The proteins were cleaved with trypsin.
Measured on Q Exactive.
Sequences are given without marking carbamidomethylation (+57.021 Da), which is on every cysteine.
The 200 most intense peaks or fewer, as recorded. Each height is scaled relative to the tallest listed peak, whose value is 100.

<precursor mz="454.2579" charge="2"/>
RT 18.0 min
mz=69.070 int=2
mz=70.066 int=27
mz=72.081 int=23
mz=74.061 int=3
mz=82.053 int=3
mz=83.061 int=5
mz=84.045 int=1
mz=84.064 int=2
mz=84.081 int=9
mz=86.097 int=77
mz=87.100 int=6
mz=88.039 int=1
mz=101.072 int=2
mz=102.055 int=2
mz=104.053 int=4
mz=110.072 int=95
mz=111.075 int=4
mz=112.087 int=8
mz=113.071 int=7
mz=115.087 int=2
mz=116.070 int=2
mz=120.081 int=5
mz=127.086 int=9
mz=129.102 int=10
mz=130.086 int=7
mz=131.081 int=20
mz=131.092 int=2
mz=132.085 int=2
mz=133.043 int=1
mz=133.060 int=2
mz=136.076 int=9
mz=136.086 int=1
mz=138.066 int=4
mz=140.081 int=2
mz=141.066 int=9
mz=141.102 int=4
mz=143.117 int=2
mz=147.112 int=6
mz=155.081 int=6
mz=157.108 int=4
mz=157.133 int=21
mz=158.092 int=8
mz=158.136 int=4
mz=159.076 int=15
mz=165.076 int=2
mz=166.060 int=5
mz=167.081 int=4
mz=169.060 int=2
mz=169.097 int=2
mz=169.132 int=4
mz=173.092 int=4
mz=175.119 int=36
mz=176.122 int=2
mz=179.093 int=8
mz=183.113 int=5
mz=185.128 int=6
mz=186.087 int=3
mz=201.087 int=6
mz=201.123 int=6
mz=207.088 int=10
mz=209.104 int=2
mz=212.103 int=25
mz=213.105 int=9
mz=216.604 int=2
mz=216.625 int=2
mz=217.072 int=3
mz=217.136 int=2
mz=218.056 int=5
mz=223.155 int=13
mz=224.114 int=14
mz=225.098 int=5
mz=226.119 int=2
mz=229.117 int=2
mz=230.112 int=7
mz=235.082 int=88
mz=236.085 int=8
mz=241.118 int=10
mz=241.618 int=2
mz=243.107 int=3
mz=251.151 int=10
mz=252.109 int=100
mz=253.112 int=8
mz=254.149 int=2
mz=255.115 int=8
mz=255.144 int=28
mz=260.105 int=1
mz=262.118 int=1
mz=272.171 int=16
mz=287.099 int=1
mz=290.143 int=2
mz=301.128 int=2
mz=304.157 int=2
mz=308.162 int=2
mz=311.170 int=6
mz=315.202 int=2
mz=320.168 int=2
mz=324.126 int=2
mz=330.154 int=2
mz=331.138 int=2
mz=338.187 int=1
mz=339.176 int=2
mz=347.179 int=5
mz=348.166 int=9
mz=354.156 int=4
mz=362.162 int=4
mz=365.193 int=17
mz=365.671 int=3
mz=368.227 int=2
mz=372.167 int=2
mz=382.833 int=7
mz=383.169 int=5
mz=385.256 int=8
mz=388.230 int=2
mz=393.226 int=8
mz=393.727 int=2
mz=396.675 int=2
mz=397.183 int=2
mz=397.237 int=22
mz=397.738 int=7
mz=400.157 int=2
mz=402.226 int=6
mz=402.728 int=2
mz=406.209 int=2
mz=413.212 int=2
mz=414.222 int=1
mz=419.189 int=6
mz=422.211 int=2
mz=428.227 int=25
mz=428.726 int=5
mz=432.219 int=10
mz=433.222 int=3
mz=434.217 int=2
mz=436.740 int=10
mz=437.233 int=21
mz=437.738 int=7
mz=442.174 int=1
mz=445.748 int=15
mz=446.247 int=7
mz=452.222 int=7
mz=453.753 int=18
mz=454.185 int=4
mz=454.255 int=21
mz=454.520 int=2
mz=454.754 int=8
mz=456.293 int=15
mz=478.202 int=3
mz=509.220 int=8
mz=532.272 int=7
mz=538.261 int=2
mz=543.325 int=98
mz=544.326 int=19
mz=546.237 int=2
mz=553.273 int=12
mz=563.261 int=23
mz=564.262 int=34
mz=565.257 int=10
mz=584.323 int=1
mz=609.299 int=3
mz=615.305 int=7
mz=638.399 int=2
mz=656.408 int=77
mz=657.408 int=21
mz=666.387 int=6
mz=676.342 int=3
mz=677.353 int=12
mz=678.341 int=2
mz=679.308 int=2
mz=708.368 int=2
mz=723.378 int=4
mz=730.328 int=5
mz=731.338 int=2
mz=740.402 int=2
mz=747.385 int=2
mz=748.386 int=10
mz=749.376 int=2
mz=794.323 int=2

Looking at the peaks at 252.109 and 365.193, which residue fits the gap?
Taking the difference yields 113.084, in agreement with leucine or isoleucine (L/I), residue mass 113.084.

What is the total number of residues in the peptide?
It contains 8 residues.

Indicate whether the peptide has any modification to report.
The answer is no.

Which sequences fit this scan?
  NHLSALPR - 0.99

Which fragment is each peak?
70.066 -> immonium P | 86.097 -> immonium L/I | 87.100 -> immonium L/I 13C | 110.072 -> immonium H | 111.075 -> immonium H 13C | 112.087 -> immonium R-NH3 | 157.108 -> y1-H2O+ | 157.133 -> internal AL-CO | 158.092 -> y1-NH3+ | 158.136 -> internal AL-CO 13C | 175.119 -> y1+ | 176.122 -> y1+ 13C | 183.113 -> internal LS-H2O | 185.128 -> internal AL | 201.123 -> internal LS | 223.155 -> internal HL-CO | 224.114 -> a2+ | 235.082 -> b2-NH3+ | 236.085 -> b2-NH3+ 13C | 251.151 -> internal HL | 252.109 -> b2+ | 253.112 -> b2+ 13C | 255.144 -> y2-NH3+ | 272.171 -> y2+ | 347.179 -> b3-H2O+ | 348.166 -> b3-NH3+ | 365.193 -> b3+ | 368.227 -> y3-NH3+ | 385.256 -> y3+ | 388.230 -> y7-H2O++ | 397.237 -> y7++ | 397.738 -> y7++ 13C | 434.217 -> b4-H2O+ | 445.748 -> precursor-NH3++ | 446.247 -> precursor-NH3++ 13C | 452.222 -> b4+ | 454.255 -> precursor++ | 454.754 -> precursor++ 13C | 456.293 -> y4+ | 543.325 -> y5+ | 544.326 -> y5+ 13C | 638.399 -> y6-H2O+ | 656.408 -> y6+ | 657.408 -> y6+ 13C
Apparently also in the isolation window: ASAIMQER (2+, m/z 453.23): 159.076 -> b2+ | 230.112 -> b3+ | 432.219 -> y3+ | 563.261 -> y4+ | 676.342 -> y5+ | 731.338 -> b7+ | 747.385 -> y6+